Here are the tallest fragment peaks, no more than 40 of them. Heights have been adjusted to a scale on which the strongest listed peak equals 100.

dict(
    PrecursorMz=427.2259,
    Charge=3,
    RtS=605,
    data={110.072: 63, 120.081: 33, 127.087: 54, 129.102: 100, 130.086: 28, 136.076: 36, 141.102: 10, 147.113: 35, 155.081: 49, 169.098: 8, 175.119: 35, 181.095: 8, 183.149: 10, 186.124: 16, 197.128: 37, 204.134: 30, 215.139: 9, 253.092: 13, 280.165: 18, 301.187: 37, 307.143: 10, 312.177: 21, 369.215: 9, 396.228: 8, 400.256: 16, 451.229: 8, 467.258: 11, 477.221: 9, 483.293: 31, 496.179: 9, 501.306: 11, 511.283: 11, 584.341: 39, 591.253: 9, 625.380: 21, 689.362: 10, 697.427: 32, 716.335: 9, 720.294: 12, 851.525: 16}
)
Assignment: ELDNHEIKPGK (0.90)
Elemental formula: C55H90N16O19
Precursor mass error: -0.7 ppm
Organism: Apis mellifera
Precursor neutral mass: 1278.656 Da
Identified fragments: 129.102 (y1-H2O); 110.072 (imm H); 301.187 (y3); 147.113 (y1); 204.134 (y2); 130.086 (y1-NH3); 186.124 (y2-H2O); 720.294 (b6-H2O); 215.139 (a2); 591.253 (b5-H2O); 496.179 (DNHE internal); 396.228 (y7-NH3 2+)

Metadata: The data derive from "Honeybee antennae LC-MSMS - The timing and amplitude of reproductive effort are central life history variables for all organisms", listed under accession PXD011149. The sample material stems from Apis mellifera. The digestion used trypsin. The data come from Q Exactive.